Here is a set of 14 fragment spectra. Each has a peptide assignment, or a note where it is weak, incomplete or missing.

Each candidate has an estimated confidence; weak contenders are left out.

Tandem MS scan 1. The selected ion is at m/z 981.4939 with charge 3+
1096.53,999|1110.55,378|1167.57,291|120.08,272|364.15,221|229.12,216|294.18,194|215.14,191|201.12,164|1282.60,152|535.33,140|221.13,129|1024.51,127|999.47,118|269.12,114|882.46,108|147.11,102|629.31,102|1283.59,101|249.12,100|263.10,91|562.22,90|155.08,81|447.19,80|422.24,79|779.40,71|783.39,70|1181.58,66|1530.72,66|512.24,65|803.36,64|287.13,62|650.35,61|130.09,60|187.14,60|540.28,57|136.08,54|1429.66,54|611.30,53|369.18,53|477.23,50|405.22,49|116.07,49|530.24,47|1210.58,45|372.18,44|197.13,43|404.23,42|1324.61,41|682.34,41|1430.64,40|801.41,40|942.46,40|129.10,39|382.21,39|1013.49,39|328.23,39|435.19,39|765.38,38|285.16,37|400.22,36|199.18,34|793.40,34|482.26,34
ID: VEE(+14.02)GTVATVGQTIITFDAPGYEDLQFK
ID confidence: 85%
Other possibilities: none close
Modifications: methylation on E3
Bonds covered: 17 of 26
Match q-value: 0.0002
Protein match: Dihydrolipoyllysine-residue acetyltransferase component of pyruvate dehydrogenase complex (pdhC, P21883)
Order not fixed by the main ion series: V1-E2, G4-T5, A7-I14
Annotation: 120.08 (Imm-F), 129.10 (y1-H2O), 130.09 (y1-NH3), 136.08 (Imm-Y), 147.11 (y1), 155.08 (internal PG), 187.14 (internal TI-CO), 197.13 (internal TI-H2O), 201.12 (a2), 215.14 (internal TI), 221.13 (internal TF-CO), 229.12 (b2), 249.12 (internal TF), 263.10 (internal FD), 269.12 (internal GQT-H2O), 285.16 (internal VGQ), 287.13 (internal GQT), 294.18 (y2), 328.23 (internal TII), 364.15 (internal TFD), 372.18 (b3), 400.22 (internal GQTI), 404.23 (y3-H2O), 405.22 (y3-NH3), 422.24 (y3), 435.19 (internal TFDA), 447.19 (internal PGYE), 477.23 (internal ITFD), 512.24 (b5-H2O), 530.24 (b5), 535.33 (y4), 562.22 (internal PGYED), 611.30 (b6-H2O), 629.31 (b6), 650.35 (y5), 682.34 (b7-H2O), 779.40 (y6), 783.39 (b8-H2O), 882.46 (b9-H2O), 942.46 (y7), 999.47 (y8), 1013.49 (y18-NH3²⁺), 1096.53 (y9), 1167.57 (y10), 1282.60 (y11), 1429.66 (y12), 1530.72 (y13)

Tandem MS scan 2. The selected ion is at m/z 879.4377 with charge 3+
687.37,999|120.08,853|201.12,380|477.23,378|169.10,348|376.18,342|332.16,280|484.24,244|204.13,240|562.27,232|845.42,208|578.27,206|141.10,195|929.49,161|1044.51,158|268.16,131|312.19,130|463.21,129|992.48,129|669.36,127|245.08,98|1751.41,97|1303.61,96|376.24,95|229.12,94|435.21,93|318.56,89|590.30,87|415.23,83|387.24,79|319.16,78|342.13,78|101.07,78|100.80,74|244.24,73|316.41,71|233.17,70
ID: DLPAYM(+15.99)VPAVFIQMDELPLTGN(+0.98)GK
ID confidence: 60%
Other possibilities: DLPAYMVPAVFIQM(+15.99)DELPLTGN(+0.98)GK (20%)
Too few site-determining ions to place the modification firmly.
Protein match: Surfactin synthase subunit 1 (srfAA, P27206)
Annotation (best match): 101.07 (Imm-Q), 120.08 (Imm-F), 141.10 (internal PA-CO), 169.10 (internal PA), 201.12 (a2), 204.13 (y2), 229.12 (b2), 245.08 (internal DE), 268.16 (internal VPA), 312.19 (internal PLT), 319.16 (y3), 332.16 (internal PAY), 376.18 (y4), 477.23 (y5), 484.24 (internal PLTGN(+0.98)), 578.27 (internal PAYM(+15.99)V), 590.30 (y6), 669.36 (y7-H2O), 687.37 (y7), 929.49 (y9), 1044.51 (y10), 1303.61 (y12)

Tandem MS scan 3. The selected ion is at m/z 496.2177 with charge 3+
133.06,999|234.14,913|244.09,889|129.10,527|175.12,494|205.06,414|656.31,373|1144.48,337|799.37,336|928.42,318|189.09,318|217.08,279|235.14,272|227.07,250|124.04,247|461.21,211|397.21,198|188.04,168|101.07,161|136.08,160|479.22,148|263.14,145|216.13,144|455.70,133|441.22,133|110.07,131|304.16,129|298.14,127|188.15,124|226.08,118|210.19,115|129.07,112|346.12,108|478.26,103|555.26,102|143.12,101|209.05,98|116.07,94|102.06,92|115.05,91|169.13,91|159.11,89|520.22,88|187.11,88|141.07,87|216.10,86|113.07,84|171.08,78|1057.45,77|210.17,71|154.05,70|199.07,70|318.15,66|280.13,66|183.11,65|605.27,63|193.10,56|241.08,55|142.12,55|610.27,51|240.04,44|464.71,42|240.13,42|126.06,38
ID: DQVSEEE(+14.02)TNHER
ID confidence: 85%
Other possibilities: none close
Modifications: methylation on E7
Bonds covered: 10 of 11
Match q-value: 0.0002
Protein match: Elongation factor Ts (tsf, P80700)
Order not fixed by the main ion series: D1-Q2
Annotation: 101.07 (Imm-Q), 102.06 (Imm-E), 110.07 (Imm-H), 175.12 (y1), 216.10 (a2), 226.08 (b2-H2O), 227.07 (b2-NH3), 244.09 (b2), 304.16 (y2), 346.12 (internal SEE), 441.22 (y3), 455.70 (y7-H2O²⁺), 464.71 (y7²⁺), 520.22 (y8-H2O²⁺), 555.26 (y4), 656.31 (y5), 799.37 (y6), 928.42 (y7), 1057.45 (y8), 1144.48 (y9)

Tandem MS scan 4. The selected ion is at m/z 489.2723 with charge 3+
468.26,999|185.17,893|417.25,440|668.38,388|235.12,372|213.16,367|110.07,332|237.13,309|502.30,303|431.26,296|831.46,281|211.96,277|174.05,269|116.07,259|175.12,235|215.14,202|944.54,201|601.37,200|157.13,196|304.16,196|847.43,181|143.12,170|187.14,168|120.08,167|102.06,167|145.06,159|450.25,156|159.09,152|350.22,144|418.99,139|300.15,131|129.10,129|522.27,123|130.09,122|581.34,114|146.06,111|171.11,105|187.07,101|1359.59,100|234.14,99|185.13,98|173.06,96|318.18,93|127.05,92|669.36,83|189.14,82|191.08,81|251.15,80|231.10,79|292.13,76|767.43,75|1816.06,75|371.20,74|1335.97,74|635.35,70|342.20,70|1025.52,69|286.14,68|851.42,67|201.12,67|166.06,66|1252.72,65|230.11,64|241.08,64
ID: DGLVHISE(+14.02)LALER
ID confidence: 55%
Other possibilities: DGLVHISELALE(+14.02)R (25%)
Too few site-determining ions to place the modification firmly.
Protein match: Polyribonucleotide nucleotidyltransferase (pnp, P50849)
Annotation (best match): 102.06 (Imm-E), 110.07 (Imm-H), 145.06 (a2), 173.06 (b2), 175.12 (y1), 286.14 (b3), 304.16 (y2), 318.18 (b6²⁺), 350.22 (internal LVH), 417.25 (y3), 522.27 (b5), 601.37 (y5), 635.35 (b6), 831.46 (y7), 847.43 (b8-H2O), 944.54 (y8)

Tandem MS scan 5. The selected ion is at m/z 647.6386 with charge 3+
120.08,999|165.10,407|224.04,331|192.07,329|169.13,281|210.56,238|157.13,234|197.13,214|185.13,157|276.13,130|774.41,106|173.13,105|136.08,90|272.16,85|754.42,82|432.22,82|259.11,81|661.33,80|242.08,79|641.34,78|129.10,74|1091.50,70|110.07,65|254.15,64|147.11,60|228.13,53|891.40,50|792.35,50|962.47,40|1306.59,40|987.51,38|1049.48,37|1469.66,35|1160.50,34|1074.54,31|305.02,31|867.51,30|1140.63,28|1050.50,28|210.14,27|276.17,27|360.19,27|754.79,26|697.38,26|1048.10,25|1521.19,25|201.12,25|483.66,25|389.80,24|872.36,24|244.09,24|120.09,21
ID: none found

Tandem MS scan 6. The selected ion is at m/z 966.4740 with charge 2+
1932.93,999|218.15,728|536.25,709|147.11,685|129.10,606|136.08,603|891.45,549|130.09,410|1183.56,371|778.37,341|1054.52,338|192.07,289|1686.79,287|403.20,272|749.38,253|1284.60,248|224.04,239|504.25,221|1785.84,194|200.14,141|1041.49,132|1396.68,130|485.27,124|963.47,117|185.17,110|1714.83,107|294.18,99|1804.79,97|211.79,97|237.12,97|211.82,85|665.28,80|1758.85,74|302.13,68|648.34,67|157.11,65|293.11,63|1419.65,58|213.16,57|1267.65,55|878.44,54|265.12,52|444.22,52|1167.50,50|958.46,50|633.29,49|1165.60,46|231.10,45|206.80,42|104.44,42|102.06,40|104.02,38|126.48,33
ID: RTYDEILYETYN(-17.03)GIAK
ID confidence: 70%
Other possibilities: none close
Annotation: 102.06 (Imm-E), 129.10 (y1-H2O), 130.09 (y1-NH3), 136.08 (Imm-Y), 147.11 (y1), 200.14 (y2-H2O), 218.15 (y2), 231.10 (internal ET), 237.12 (internal TY-CO), 265.12 (internal TY), 293.11 (internal YE), 485.27 (y5), 536.25 (b4), 648.34 (y6), 665.28 (b5), 749.38 (y7), 778.37 (b6), 878.44 (y8), 891.45 (b7), 1041.49 (y9), 1054.52 (b8), 1183.56 (b9), 1267.65 (y11), 1284.60 (b10), 1396.68 (y12), 1686.79 (a14), 1714.83 (b14), 1758.85 (y15-NH3), 1785.84 (b15)

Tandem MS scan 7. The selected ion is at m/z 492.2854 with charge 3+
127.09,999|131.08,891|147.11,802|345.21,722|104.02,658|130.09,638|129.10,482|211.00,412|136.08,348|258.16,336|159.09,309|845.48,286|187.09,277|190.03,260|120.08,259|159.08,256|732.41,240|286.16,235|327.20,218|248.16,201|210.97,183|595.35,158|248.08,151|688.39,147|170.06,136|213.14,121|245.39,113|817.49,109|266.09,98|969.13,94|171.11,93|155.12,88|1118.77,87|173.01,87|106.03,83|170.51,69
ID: VWIYRGE(+14.02)VLPTK
ID confidence: 45%
Other possibilities: VWIYR(+14.02)GEVLPTK (40%)
Too few site-determining ions to place the modification firmly.
Protein match: Small ribosomal subunit protein uS3 (rpsC, P21465)
Annotation (best match): 129.10 (y1-H2O), 130.09 (y1-NH3), 136.08 (Imm-Y), 147.11 (y1), 159.09 (Imm-W), 248.16 (y2), 258.16 (a2), 286.16 (b2), 327.20 (y3-H2O), 345.21 (y3), 595.35 (y10²⁺), 688.39 (y11²⁺)

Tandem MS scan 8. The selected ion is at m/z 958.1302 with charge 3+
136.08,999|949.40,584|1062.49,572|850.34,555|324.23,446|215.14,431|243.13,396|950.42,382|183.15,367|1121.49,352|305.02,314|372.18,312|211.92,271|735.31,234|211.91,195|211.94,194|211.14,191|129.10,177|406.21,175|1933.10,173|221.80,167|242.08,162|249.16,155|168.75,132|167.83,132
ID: LEELADELYDKDVYILVDADESGEK isolated at M+1
ID confidence: 90%
Other possibilities: none close
Modifications: none
Bonds covered: 6 of 24
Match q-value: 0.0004
Order not fixed by the main ion series: L1-E2, L4-I15, A19-K25
Annotation: 129.10 (y1-H2O), 136.08 (Imm-Y), 215.14 (a2), 243.13 (b2), 372.18 (b3), 735.31 (y7), 850.34 (y8), 949.40 (y9), 1062.49 (y10)

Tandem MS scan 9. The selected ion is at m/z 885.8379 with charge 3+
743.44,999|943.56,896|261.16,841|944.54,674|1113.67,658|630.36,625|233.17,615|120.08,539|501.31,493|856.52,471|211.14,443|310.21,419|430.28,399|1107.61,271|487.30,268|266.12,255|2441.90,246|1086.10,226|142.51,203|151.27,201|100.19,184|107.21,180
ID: FLTPLVISDSLLNEGLSILEAGLR(+14.02)A
ID confidence: 35%
Other possibilities: none close
Annotation: 120.08 (Imm-F), 211.14 (internal PL), 233.17 (a2), 261.16 (b2), 310.21 (internal PLV), 430.28 (y4), 501.31 (y5), 630.36 (y6), 743.44 (y7), 856.52 (y8), 943.56 (y9), 1113.67 (y11)

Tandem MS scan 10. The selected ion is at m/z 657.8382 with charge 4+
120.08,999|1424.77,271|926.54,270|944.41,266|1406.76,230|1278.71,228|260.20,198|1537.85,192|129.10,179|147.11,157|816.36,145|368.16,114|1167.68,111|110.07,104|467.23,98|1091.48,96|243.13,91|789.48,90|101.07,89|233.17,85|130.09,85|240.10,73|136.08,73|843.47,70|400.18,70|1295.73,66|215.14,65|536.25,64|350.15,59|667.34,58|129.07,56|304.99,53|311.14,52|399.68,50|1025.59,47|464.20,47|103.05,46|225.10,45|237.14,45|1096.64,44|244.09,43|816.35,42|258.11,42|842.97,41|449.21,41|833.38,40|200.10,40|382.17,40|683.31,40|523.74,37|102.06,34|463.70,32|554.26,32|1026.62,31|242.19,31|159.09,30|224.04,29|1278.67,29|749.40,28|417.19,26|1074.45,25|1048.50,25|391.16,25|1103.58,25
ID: E(+14.02)SHVSFDQFLEQAAVHSTELVLK
ID confidence: 85%
Other possibilities: none close
Modifications: methylation on E1
Bonds covered: 15 of 22
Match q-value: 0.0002
Protein match: 5'-methylthioadenosine/S-adenosylhomocysteine nucleosidase (mtnN, O32028)
Order not fixed by the main ion series: E1-H3, F6-D7, S17-V21
Annotation: 101.07 (Imm-Q), 102.06 (Imm-E), 110.07 (Imm-H), 120.08 (Imm-F), 129.10 (y1-H2O), 130.09 (y1-NH3), 147.11 (y1), 200.10 (internal QA), 215.14 (internal LE-CO), 225.10 (internal SH), 237.14 (internal HV), 240.10 (internal EQ-H2O), 242.19 (y2-H2O), 243.13 (internal LE), 244.09 (internal DQ), 258.11 (internal EQ), 260.20 (y2), 350.15 (b3-H2O), 368.16 (b3), 391.16 (internal FDQ), 399.68 (b7-H2O²⁺), 400.18 (internal EQAA), 449.21 (b4-H2O), 463.70 (b8-H2O²⁺), 464.20 (b8-NH3²⁺), 467.23 (b4), 536.25 (b5-H2O), 554.26 (b5), 683.31 (b6-H2O), 789.48 (y7), 816.35 (b7), 842.97 (y15²⁺), 926.54 (y8), 944.41 (b8), 1025.59 (y9), 1074.45 (b9-NH3), 1091.48 (b9), 1096.64 (y10), 1167.68 (y11), 1278.71 (y12-NH3), 1295.73 (y12), 1406.76 (y13-H2O), 1424.77 (y13), 1537.85 (y14)

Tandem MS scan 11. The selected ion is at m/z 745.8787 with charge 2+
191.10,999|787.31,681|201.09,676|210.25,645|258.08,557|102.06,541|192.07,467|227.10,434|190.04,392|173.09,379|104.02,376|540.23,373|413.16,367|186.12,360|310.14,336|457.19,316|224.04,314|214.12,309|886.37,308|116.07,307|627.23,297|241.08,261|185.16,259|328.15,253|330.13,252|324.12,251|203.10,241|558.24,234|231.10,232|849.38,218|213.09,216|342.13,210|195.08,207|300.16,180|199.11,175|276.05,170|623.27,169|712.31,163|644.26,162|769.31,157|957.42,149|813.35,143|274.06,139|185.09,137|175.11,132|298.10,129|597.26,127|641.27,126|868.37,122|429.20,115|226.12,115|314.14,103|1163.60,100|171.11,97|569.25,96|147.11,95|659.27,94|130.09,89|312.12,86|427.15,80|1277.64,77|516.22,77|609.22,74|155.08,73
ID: NVNPQIIE(+14.02)SYDGK
ID confidence: 35%
Other possibilities: none close
Annotation: 130.09 (y1-NH3), 147.11 (y1), 186.12 (a2), 214.12 (b2), 712.31 (y6), 1163.60 (y10), 1277.64 (y11)

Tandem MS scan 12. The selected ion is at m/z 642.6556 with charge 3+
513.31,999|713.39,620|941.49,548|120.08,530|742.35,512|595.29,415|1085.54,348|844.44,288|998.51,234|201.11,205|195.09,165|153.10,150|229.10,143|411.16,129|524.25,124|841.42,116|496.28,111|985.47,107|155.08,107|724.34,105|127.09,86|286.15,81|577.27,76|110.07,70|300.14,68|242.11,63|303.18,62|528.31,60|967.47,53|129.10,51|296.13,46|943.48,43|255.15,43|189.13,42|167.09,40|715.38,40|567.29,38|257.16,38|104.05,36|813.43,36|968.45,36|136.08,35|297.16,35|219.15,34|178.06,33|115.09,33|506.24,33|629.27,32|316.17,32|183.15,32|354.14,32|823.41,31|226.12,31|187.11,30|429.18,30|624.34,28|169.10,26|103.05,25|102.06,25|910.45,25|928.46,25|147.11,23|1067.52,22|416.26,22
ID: GHTDIAFVSGPMAEPINR(+14.02)
ID confidence: 90%
Other possibilities: none close
Modifications: methylation on R18
Bonds covered: 15 of 17
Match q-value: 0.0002
Protein match: Catabolite control protein A (ccpA, P25144)
Order not fixed by the main ion series: G1-H2, A13-E14
Annotation: 102.06 (Imm-E), 104.05 (Imm-M), 110.07 (Imm-H), 120.08 (Imm-F), 127.09 (internal GP-CO), 155.08 (internal GP), 167.09 (a2), 169.10 (internal VS-H2O), 187.11 (internal VS), 189.13 (y1), 195.09 (b2), 201.11 (internal PM-CO), 229.10 (internal PM), 242.11 (internal SGP), 257.16 (y4²⁺), 286.15 (y2-NH3), 296.13 (b3), 300.14 (internal PMA), 303.18 (y2), 354.14 (internal HTD), 411.16 (b4), 416.26 (y3), 429.18 (internal PMAE), 506.24 (b5-H2O), 513.31 (y4), 524.25 (b5), 567.29 (a6), 577.27 (b6-H2O), 595.29 (b6), 624.34 (y5-H2O), 713.39 (y6), 724.34 (b7-H2O), 742.35 (b7), 813.43 (a8), 823.41 (b8-H2O), 841.42 (b8), 844.44 (y7), 910.45 (b9-H2O), 928.46 (b9), 941.49 (y8), 967.47 (b10-H2O), 985.47 (b10), 998.51 (y9), 1067.52 (y10-H2O), 1085.54 (y10)

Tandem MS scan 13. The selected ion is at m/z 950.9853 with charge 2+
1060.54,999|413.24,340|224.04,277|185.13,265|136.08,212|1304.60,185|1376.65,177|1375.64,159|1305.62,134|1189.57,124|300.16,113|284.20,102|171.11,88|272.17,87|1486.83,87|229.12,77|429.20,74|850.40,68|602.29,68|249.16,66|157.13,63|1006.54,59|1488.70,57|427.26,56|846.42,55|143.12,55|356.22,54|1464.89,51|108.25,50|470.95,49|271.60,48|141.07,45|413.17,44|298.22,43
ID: not identified

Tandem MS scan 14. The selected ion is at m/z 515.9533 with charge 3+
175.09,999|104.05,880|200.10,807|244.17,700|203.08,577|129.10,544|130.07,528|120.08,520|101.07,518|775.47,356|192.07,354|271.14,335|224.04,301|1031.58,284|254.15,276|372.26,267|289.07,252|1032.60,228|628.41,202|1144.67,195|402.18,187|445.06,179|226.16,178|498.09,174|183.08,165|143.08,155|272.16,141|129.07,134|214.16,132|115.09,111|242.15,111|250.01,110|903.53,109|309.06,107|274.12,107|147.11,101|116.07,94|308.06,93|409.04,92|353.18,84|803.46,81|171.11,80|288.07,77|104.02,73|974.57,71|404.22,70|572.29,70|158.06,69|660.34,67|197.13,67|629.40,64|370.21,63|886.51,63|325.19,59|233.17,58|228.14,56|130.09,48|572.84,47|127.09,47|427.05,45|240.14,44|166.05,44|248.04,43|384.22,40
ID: MAAQIGAQFLE(+14.02)KPK
ID confidence: 85%
Other possibilities: none close
Modifications: methylation on E11
Bonds covered: 10 of 13
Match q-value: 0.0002
Protein match: Alanine dehydrogenase (ald, Q08352)
Order not fixed by the main ion series: M1-A2, F9-E11
Annotation: 101.07 (Imm-Q), 104.05 (Imm-M), 115.09 (internal AA-CO), 120.08 (Imm-F), 129.07 (internal GA), 129.10 (y1-H2O), 130.09 (y1-NH3), 143.08 (internal AA), 147.11 (y1), 171.11 (internal IG), 175.09 (a2), 200.10 (internal AQ), 203.08 (b2), 214.16 (internal QI-CO), 226.16 (y2-H2O), 242.15 (internal QI), 244.17 (y2), 254.15 (internal E(+14.02)K-H2O), 271.14 (internal AAQ), 272.16 (internal E(+14.02)K), 274.12 (b3), 370.21 (internal AQIG), 372.26 (y3), 384.22 (internal AAQI), 402.18 (b4), 404.22 (internal FLE(+14.02)), 572.29 (b6), 572.84 (y10²⁺), 775.47 (y6), 886.51 (y7-NH3), 903.53 (y7), 974.57 (y8), 1031.58 (y9), 1144.67 (y10)

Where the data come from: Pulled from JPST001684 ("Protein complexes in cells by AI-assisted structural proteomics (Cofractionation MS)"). The sample was taken from Bacillus subtilis subsp. subtilis str. 168. Cleavage enzyme: trypsin. Spectrometer: Q Exactive.